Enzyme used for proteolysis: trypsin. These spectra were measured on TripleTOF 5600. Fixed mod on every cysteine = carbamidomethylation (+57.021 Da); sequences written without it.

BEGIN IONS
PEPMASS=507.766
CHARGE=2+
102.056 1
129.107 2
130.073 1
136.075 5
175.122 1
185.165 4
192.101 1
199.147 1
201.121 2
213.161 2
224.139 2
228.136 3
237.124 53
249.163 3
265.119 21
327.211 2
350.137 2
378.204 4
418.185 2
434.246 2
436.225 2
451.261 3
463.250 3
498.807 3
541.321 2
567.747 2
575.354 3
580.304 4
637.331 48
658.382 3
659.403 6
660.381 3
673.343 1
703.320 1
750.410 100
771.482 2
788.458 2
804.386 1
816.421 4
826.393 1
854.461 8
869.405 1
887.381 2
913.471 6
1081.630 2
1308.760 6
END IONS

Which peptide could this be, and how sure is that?
TYLGEYIR
Certainty: 0.99

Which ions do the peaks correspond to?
{"imm E": 102.056, "imm Y": 136.075, "y1": 175.122, "a2": 237.124, "b2": 265.119, "internal GEY": 350.137, "b3": 378.204, "y3-NH3": 434.246, "y3": 451.261, "y4": 580.304, "y5": 637.331, "y6": 750.410, "y7": 913.471}

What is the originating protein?
Dynein axonemal heavy chain 17 (DNAH17, A0A8D0VEH4), residues 4103 to 4110 (shared; other genes: 15).

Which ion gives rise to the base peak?
The annotation at m/z 750.410 is y6, which stands for the last 6 residues (LGEYIR), charge 1+.

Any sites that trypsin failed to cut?
There are none.